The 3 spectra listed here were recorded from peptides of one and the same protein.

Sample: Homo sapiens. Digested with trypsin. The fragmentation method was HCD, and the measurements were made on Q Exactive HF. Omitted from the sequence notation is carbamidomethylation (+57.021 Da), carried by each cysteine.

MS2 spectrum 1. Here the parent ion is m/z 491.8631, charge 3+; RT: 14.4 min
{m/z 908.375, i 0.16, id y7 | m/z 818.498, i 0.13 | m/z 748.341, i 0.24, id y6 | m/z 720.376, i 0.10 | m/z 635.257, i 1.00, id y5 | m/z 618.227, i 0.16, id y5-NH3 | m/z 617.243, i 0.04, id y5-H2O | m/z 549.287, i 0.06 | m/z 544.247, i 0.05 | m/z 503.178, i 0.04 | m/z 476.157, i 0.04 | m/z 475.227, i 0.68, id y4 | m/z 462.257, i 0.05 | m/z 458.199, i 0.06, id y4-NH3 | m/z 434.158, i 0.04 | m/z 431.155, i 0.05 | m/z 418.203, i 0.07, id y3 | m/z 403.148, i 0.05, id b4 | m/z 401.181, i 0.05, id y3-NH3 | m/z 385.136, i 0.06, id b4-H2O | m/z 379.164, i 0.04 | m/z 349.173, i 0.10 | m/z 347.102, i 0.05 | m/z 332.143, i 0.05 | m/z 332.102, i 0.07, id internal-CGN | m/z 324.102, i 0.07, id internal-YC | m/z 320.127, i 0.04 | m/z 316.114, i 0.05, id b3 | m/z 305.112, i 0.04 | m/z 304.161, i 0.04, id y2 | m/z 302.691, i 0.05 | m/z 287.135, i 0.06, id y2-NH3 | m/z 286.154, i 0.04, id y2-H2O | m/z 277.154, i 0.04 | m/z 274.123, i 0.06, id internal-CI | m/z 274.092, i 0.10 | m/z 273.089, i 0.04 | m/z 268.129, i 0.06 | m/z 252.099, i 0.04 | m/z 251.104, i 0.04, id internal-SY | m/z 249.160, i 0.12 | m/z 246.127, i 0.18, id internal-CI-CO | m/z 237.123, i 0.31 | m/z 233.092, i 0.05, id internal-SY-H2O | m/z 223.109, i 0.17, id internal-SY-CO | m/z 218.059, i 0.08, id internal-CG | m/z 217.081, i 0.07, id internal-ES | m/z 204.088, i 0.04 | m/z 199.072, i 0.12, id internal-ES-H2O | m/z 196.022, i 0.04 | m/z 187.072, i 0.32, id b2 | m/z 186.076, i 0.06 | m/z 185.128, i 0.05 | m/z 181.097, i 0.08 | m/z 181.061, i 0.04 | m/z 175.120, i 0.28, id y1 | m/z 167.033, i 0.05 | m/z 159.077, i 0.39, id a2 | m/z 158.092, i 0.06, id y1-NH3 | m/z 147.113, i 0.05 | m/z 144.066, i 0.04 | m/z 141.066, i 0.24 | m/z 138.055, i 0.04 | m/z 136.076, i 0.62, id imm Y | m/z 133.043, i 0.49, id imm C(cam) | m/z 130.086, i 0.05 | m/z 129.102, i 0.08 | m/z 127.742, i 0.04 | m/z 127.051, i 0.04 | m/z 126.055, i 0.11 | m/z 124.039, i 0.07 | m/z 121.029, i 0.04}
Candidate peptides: {"GEESYCICGNER": 0.99}

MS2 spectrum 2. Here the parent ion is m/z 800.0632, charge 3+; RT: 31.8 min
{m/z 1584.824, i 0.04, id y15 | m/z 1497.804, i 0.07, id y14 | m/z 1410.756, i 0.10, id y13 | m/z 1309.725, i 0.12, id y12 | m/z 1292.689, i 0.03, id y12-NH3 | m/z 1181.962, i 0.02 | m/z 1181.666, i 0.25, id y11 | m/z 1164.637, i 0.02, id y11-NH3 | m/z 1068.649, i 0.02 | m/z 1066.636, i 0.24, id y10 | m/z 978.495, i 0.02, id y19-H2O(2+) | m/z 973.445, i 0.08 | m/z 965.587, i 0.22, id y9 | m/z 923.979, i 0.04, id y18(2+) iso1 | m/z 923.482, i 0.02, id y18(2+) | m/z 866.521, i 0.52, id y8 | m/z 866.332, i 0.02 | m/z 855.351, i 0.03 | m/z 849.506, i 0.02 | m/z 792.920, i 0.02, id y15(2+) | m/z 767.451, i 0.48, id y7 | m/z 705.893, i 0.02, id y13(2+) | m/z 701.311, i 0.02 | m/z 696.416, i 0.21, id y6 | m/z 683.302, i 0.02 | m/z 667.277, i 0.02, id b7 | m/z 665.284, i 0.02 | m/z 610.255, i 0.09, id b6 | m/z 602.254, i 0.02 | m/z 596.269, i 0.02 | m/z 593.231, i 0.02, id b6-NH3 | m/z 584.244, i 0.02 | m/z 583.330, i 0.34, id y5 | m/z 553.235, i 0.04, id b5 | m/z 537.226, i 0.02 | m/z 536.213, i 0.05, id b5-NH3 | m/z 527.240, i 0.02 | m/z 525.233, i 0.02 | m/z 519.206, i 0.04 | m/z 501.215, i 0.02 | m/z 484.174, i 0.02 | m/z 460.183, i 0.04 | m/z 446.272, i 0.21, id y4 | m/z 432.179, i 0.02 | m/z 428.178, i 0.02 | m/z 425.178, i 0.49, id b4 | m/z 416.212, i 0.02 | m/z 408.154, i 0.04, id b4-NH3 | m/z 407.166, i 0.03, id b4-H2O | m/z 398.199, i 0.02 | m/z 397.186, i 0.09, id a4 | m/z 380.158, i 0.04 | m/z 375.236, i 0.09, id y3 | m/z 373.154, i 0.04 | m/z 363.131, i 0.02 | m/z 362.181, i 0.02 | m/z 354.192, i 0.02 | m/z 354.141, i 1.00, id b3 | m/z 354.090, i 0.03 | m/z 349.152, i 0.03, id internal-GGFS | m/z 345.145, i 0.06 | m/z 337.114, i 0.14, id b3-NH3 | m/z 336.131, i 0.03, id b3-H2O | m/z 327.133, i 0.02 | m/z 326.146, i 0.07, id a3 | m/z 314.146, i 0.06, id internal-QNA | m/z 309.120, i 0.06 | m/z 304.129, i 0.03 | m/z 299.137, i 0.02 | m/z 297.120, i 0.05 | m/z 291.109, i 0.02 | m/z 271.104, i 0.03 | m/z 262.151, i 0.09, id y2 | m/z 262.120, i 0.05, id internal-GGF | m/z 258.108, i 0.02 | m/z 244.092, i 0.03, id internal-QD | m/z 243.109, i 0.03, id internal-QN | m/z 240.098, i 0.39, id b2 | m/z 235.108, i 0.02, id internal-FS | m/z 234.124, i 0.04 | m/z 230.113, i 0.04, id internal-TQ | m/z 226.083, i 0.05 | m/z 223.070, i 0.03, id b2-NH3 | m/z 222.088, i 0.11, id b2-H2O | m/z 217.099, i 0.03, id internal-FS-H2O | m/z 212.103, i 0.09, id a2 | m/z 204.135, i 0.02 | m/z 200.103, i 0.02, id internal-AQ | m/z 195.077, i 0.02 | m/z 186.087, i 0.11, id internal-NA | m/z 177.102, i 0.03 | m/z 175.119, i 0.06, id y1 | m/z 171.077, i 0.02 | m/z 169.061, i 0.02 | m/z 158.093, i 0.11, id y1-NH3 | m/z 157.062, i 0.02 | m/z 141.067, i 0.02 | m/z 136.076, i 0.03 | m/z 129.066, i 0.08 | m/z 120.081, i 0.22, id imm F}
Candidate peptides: {"(pyro)-QQNAQGGFSSTQDTVVALHALSR": 0.99}

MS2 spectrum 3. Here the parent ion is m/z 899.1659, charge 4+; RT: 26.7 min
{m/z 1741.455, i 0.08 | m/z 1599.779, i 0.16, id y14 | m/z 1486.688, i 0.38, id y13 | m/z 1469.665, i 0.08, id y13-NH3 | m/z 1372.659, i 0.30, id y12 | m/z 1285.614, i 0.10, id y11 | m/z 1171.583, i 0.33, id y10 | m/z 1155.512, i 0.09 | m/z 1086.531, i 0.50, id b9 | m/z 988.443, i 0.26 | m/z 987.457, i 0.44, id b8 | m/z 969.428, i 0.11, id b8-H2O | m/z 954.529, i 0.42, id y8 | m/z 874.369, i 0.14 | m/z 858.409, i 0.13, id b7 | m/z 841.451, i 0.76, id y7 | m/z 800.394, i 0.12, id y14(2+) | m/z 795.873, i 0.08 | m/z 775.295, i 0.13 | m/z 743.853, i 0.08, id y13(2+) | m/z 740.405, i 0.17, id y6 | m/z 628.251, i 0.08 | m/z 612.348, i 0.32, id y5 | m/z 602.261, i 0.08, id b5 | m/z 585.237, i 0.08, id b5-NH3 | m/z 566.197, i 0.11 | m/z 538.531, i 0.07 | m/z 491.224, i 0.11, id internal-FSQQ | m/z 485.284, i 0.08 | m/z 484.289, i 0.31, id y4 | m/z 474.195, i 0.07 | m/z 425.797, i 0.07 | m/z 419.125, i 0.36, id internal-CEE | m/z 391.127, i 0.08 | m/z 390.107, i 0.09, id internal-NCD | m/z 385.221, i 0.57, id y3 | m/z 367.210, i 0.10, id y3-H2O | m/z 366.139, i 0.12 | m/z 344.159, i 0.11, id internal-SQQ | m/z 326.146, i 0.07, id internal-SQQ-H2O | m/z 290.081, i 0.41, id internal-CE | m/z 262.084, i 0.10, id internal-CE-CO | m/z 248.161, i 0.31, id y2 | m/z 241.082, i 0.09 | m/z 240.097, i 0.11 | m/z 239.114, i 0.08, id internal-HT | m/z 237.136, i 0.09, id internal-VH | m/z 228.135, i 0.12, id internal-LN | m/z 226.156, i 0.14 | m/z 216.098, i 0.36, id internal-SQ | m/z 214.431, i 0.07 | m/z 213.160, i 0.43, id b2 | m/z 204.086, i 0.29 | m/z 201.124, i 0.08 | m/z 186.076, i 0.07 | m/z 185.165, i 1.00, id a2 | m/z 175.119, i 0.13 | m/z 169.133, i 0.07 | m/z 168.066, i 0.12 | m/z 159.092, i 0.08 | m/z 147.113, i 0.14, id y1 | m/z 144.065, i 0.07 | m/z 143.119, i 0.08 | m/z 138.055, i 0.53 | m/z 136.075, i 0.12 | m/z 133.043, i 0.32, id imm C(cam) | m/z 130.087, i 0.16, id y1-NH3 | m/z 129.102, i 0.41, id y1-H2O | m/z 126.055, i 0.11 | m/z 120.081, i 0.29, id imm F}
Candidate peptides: {"VLNCDKQEVCEEFSQQLNSNGCITQQVHTK": 0.99}

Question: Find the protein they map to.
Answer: Pregnancy zone protein (PZP, P20742).

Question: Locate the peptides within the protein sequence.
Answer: VLNCDKQEVCEEFSQQLNSNGCITQQVHTK (274-303), GEESYCICGNER (848-859), QQNAQGGFSSTQDTVVALHALSR (1247-1269).

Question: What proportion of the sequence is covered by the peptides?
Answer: 4% of the protein: 65 of 1482 residues.